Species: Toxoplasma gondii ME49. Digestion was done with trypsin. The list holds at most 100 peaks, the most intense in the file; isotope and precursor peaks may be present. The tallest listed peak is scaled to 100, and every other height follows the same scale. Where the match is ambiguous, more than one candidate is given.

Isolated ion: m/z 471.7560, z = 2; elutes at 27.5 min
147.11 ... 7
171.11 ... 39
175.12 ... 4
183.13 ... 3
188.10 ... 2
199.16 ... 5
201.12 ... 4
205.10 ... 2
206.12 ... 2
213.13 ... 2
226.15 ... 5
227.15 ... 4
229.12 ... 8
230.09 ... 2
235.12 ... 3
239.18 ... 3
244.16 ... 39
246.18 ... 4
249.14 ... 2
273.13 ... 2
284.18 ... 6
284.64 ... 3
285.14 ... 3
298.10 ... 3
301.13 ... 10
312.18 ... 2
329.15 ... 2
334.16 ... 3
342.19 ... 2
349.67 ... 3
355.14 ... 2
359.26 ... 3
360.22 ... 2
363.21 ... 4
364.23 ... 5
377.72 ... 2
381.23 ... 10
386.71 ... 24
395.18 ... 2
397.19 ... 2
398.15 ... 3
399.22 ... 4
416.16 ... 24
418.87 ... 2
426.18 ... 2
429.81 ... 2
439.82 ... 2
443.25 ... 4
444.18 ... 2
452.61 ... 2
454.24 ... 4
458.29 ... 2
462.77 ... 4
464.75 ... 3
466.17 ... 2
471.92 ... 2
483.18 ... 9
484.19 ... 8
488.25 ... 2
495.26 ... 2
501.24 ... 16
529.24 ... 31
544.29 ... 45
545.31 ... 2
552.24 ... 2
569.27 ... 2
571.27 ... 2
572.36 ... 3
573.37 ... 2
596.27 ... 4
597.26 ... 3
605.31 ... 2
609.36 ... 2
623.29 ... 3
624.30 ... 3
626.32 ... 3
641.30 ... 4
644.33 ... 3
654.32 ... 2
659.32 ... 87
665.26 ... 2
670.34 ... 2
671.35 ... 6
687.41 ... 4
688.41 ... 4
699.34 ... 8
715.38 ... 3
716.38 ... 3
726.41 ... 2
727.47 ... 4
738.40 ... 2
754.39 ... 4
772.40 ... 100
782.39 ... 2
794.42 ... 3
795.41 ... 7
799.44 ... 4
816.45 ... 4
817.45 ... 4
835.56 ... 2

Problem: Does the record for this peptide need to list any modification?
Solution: No, nothing to report.

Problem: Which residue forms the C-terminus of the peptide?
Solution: K, that is, lysine.

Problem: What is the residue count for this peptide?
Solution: The peptide is 8 residues long.

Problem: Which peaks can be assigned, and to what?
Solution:
147.11  y1 +K
244.16  y2 +P
381.23  y3 +H
544.29  y4 +Y
659.32  y5 +D
772.40  y6 +L
386.71  y6^2+
443.25  y7^2+ +L
171.11  b2 +GL
699.34  b6
226.15  y2-H2O
641.30  y5-H2O
754.39  y6-H2O
671.35  a6
229.12  int. LD
273.13  int. YH-CO
301.13  int. YH
416.16  int. DYH
529.24  int. LDYH

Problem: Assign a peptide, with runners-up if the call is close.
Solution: GLLDYHPK
How sure: 0.99

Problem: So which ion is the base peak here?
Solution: Ion: y6. m/z: 772.40. Corresponds to the last 6 residues (LDYHPK), charge 1+.

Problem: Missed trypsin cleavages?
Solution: No.